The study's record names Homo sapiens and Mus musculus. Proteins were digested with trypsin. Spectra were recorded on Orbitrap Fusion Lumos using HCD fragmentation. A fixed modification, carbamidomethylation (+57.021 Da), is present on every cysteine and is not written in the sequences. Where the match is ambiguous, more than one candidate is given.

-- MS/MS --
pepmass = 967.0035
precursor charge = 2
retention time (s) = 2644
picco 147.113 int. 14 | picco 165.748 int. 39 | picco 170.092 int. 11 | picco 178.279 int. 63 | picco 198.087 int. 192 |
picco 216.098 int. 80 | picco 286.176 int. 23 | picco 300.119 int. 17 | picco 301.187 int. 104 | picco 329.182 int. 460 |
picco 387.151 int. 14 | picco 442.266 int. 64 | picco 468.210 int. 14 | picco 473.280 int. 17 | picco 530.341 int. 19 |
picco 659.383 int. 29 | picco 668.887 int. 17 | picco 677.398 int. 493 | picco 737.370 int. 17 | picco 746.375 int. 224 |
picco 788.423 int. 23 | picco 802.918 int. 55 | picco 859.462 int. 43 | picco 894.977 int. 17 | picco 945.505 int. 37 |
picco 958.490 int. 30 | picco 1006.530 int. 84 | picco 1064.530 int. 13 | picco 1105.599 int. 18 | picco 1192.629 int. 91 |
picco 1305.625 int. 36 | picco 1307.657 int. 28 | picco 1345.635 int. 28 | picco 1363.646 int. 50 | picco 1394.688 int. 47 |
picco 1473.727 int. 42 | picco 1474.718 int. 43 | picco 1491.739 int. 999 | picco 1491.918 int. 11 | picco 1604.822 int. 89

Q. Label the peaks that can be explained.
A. {"y1": 147.113, "b2-H2O": 198.087, "b2": 216.098, "internal PSD": 300.119, "a3": 301.187, "b3": 329.182, "internal PSDS": 387.151, "b4": 442.266, "y4": 530.341, "y5": 659.383, "y13-H2O++": 737.370, "y13++": 746.375, "y6": 788.423, "y14++": 802.918, "y7": 859.462, "y16++": 894.977, "precursor-NH3++": 958.490, "y8": 1006.530, "y9": 1105.599, "y10": 1192.629, "y11": 1307.657, "y12": 1394.688, "y13-H2O": 1473.727, "y13-NH3": 1474.718, "y13": 1491.739, "y14": 1604.822}

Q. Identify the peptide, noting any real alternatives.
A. (carb)-TALLPSDSVFAEERNLK
Confidence in the match: fairly confident, 90%

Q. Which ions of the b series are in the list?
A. b2, b3 and b4.

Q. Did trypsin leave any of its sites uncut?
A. Missed cleavages: 1; C-terminal to R14.

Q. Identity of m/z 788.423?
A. Ion y6 is the peak at m/z 788.423: the last 6 residues (EERNLK), charge 1+.